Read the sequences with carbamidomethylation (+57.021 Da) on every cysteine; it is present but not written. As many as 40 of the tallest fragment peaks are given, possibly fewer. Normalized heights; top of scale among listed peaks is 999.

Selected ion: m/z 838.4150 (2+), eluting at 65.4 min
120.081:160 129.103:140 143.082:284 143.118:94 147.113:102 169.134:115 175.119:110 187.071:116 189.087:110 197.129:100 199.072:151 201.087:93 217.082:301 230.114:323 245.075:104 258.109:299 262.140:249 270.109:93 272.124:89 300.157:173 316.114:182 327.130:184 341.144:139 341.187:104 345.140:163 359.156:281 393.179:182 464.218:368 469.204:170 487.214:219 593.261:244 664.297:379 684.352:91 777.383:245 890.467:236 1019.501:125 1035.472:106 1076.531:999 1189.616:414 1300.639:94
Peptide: AADTQIGELIAEAMDK - 0.99
Molecular formula: C70H118N18O27S
Theoretical neutral mass: 1674.8135 Da
Error: +1.2 ppm
Peptide ends: one end was not made by the enzyme
Stretches of unproven order: none
Ion assignments:
120.081 160 n/a
129.103 140 y1-18
143.082 284 b2
143.118 94 n/a
147.113 102 y1
169.134 115 n/a
175.119 110 n/a
187.071 116 int. AD
189.087 110 int. DT-28
197.129 100 n/a
199.072 151 int. DT-18
201.087 93 int. AE
217.082 301 int. DT
230.114 323 a3
245.075 104 n/a
258.109 299 b3
262.140 249 y2
270.109 93 n/a
272.124 89 int. AEA
300.157 173 int. IGE
316.114 182 n/a
327.130 184 int. DTQ-18
341.144 139 b4-18
341.187 104 n/a
345.140 163 int. DTQ
359.156 281 b4
393.179 182 y3
464.218 368 y4
469.204 170 b5-18
487.214 219 b5
593.261 244 y5
664.297 379 y6
684.352 91 n/a
777.383 245 y7
890.467 236 y8
1019.501 125 y9
1035.472 106 n/a
1076.531 999 y10
1189.616 414 y11
1300.639 94 y12-17

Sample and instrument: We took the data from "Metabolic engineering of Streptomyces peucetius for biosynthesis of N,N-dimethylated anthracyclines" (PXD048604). The specimen is from Streptomyces peucetius subsp. caesius. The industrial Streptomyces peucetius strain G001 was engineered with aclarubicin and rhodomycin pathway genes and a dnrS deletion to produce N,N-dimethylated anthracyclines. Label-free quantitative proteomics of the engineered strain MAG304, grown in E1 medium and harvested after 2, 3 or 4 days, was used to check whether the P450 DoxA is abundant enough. The sample was digested using trypsin. Instrument: Q Exactive HF; fragmentation: HCD.